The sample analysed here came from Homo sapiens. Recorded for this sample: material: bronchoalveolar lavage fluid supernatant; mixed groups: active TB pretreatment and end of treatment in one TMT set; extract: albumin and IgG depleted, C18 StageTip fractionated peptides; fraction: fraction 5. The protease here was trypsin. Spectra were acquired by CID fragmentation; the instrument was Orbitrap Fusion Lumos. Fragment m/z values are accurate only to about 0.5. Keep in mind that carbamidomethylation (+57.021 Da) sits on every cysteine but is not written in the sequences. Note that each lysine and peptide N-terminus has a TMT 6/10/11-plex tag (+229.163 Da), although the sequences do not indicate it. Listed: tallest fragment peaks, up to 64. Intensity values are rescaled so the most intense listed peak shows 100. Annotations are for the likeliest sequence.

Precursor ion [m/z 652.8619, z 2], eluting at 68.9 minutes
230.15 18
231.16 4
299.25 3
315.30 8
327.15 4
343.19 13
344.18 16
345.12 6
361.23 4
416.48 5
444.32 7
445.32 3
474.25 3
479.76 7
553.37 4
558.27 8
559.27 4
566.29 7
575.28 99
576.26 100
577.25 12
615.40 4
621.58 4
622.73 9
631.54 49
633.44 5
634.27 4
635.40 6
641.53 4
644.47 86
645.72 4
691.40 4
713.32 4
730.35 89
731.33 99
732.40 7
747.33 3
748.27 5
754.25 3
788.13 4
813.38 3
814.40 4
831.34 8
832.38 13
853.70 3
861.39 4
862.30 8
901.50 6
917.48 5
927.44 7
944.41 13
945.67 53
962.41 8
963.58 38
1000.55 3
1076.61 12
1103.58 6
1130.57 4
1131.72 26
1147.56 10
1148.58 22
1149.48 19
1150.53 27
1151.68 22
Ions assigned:
361.23,y2
474.25,y3
575.28,y4
747.33,y6
861.39,y7
962.41,y8
343.19,b1
444.32,b2
558.27,b3
615.40,b4
730.35,b5
831.34,b6
1130.57,b8
344.18,y2-NH3
713.32,b5-NH3
813.38,b6-H2O
814.40,b6-NH3
927.44,b7-NH3
315.30,a1
944.41,b7 or y8-H2O
Candidate: LTNGDTLWR
How sure: 99%
PTMs: only the fixed ones
Molecular formula: C55[13C]4H94N15[15N]O17
Monoisotopic mass: 1303.7087 Da
Precursor mass error: +0.4 ppm
Share of listed intensity explained: 29%
Cleavages seen: 8 of 8
Order taken from the database: none